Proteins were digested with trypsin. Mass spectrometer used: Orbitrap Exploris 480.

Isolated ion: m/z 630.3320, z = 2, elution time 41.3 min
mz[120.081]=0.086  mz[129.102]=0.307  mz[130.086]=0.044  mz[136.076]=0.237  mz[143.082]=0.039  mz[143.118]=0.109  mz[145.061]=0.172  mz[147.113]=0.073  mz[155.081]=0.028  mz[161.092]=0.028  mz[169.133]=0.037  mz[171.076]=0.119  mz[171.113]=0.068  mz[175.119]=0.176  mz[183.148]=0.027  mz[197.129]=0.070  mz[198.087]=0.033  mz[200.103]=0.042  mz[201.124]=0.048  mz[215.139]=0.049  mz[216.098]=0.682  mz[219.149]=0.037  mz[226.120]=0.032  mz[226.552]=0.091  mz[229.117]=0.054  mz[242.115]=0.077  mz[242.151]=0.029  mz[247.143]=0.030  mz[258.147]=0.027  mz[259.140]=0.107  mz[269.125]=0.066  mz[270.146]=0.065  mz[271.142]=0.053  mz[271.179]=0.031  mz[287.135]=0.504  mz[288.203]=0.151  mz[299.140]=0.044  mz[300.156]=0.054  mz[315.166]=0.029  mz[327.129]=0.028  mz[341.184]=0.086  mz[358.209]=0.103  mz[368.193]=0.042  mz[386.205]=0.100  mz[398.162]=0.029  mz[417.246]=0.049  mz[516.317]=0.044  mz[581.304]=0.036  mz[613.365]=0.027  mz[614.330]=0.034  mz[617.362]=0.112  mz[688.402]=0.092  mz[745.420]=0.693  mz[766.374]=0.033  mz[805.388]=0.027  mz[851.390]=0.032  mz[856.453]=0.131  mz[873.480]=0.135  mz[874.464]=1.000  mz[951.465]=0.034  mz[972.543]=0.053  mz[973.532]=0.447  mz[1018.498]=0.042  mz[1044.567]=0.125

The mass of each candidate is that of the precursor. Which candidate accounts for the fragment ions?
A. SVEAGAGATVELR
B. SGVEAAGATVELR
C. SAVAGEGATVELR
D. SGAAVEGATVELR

Answer D: SGAAVEGATVELR.

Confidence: very high, 99%
Fragment assignments:
143.082 int(AA)
143.118 int(AV-CO)
145.061 b2
171.113 int(AV)
175.119 y1
198.087 b3-H2O
200.103 int(GAA)
201.124 int(TV)
216.098 b3
229.117 int(VE)
242.151 int(AAV)
259.140 a4
269.125 b4-H2O
271.179 y2-NH3
287.135 b4
288.203 y2
300.156 int(AVE)
358.209 a5
368.193 b5-H2O
386.205 b5
417.246 y3
516.317 y4
617.362 y5
688.402 y6
745.420 y7
856.453 y8-H2O
874.464 y8
973.532 y9
1044.567 y10